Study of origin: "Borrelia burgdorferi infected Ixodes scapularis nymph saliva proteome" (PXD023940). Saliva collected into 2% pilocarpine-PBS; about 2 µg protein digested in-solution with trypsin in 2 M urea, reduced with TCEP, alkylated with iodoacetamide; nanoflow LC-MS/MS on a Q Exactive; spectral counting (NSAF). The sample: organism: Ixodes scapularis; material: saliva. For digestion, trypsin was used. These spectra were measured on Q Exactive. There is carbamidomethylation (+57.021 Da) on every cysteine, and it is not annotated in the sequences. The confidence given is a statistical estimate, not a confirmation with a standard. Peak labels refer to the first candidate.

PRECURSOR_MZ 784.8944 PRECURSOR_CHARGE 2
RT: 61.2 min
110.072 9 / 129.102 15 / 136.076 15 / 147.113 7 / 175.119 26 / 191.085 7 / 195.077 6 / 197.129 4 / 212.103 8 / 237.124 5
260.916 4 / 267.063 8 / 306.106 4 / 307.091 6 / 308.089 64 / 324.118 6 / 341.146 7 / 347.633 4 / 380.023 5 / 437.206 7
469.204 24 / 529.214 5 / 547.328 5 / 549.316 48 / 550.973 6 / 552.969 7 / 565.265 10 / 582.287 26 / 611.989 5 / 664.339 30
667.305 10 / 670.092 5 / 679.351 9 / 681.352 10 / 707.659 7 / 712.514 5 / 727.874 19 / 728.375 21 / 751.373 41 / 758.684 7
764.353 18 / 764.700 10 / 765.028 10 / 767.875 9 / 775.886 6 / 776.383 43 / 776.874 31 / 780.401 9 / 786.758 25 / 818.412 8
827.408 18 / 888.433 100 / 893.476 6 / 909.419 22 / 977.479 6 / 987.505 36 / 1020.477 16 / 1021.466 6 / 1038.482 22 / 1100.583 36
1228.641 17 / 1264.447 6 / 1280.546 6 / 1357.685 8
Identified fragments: 175.119 -> y1, 549.316 -> y5, 664.339 -> y6, 751.373 -> y7, 888.433 -> y8, 987.505 -> y9, 1100.583 -> y10, 1228.641 -> y11, 1357.685 -> y12, 679.351 -> y12 2+, 727.874 -> y13 2+, 212.103 -> b2, 341.146 -> b3, 469.204 -> b4, 582.287 -> b5, 681.352 -> b6, 818.412 -> b7, 1020.477 -> b9, 195.077 -> b2-NH3, 324.118 -> b3-NH3, 565.265 -> b5-NH3, 775.886 -> precursor-H2O 2+, 776.383 -> precursor-NH3 2+, 110.072 -> imm(H), 728.375 -> y13 2+ isotope
Proposed peptide: NPEQLVHSN[Deamidated]GVAFR - very high, 99%
PTMs: deamidation on N9 | Calculated monoisotopic mass: 1567.7743 Da | Mass error: -0.0 ppm | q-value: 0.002 | Protein match: Putative vitellogenin-2 (A0A4D5RIF2) | Residues: 36-49 | Precursor neutral mass: 1567.774 Da | Residues whose order the peaks leave open: G10-F13